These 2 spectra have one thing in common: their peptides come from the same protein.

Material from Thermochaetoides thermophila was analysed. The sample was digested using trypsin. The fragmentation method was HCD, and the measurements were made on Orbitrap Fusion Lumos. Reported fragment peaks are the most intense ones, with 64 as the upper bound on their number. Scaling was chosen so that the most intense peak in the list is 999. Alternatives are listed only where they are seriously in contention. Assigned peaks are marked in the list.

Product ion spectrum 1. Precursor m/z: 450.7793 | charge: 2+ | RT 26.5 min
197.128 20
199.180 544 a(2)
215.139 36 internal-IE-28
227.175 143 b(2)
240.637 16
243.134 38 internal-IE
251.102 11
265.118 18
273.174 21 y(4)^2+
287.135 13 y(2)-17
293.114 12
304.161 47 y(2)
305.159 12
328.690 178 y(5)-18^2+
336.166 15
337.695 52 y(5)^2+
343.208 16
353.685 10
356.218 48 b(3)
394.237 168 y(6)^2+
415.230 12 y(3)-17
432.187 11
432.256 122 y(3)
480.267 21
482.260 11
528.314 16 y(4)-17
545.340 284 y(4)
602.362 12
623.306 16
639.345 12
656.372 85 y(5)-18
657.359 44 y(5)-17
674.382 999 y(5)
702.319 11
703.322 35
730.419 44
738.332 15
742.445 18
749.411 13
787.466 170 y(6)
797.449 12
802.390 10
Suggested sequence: LIELKER, almost certain

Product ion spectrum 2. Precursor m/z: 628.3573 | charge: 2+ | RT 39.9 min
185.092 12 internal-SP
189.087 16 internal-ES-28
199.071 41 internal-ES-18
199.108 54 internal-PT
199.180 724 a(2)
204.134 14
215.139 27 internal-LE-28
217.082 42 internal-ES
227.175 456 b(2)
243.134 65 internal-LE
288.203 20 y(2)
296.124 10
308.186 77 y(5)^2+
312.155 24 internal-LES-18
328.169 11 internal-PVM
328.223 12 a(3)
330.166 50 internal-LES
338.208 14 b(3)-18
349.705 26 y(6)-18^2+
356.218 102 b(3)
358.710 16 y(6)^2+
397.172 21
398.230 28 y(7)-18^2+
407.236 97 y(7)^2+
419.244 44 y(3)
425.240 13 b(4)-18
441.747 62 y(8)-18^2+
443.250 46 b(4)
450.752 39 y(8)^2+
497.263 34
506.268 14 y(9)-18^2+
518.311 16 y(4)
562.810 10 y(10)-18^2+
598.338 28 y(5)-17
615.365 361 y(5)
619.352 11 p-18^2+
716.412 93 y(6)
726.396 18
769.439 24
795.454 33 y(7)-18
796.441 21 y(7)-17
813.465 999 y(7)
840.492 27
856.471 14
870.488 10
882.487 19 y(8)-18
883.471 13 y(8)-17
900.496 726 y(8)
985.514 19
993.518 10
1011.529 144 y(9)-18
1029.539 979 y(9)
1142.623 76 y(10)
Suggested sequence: LLESPTPVMLR, almost certain

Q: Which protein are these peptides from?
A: DUF1772 domain-containing protein (CTHT_0056090, G0SC64, Chaetomium thermophilum).

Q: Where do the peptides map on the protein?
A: LLESPTPVMLR (37-47), LIELKER (123-129).

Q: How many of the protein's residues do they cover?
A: The covered part amounts to 18 of 185 residues (10%).